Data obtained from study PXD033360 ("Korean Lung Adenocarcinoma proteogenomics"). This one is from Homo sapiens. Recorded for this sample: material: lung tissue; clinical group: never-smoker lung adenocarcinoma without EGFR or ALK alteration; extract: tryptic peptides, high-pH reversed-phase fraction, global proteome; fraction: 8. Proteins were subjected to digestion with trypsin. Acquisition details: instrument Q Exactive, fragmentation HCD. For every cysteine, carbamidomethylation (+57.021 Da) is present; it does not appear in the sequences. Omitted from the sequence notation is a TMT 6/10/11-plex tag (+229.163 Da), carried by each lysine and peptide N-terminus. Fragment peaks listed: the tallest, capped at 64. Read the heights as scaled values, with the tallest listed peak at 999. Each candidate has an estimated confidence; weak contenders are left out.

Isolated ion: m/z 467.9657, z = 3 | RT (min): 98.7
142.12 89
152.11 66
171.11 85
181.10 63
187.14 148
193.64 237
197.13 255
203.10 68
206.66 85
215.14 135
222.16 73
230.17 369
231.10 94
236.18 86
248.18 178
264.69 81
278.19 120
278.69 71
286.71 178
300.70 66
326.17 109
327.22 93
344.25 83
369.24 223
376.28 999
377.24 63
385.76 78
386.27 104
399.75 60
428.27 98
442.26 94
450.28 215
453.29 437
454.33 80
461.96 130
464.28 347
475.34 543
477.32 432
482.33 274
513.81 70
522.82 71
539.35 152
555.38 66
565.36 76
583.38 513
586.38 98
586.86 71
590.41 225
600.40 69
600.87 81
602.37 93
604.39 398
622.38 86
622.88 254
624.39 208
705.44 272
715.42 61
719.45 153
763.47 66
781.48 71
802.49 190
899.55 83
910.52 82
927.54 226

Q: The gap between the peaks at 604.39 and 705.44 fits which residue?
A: Difference 101.05, in line with threonine (T) (residue mass 101.05).

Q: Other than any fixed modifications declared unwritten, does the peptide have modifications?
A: The answer is no.

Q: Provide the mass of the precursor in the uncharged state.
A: 1400.875 Da, found by subtracting 1.00728 from the m/z and multiplying the difference by 3.

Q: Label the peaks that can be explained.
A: 376.28 (y_1); 475.34 (y_2); 604.39 (y_3); 705.44 (y_4); 802.49 (y_5); 386.27 (b_1); 193.64 (b_1 2+); 600.40 (b_3); 300.70 (b_3 2+); 399.75 (b_5 2+); 927.54 (b_6); 464.28 (b_6 2+); 513.81 (b_7 2+); 586.38 (y_3-H2O); 482.33 (b_2-NH3); 583.38 (b_3-NH3); 781.48 (b_5-NH3); 910.52 (b_6-NH3); 899.55 (a_6); 461.96 (prec-H2O 3+); 187.14 (int(LT-CO)); 197.13 (int(LT-H2O)); 203.10 (int(TE-CO)); 215.14 (int(LT)); 231.10 (int(TE)); 230.17 (whole tag)

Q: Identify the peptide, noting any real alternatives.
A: RLTPTEVK [99%]

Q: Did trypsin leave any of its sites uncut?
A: Missed cleavage count: 1; located after R1.

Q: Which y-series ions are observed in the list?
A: y1, y2, y3, y4 and y5.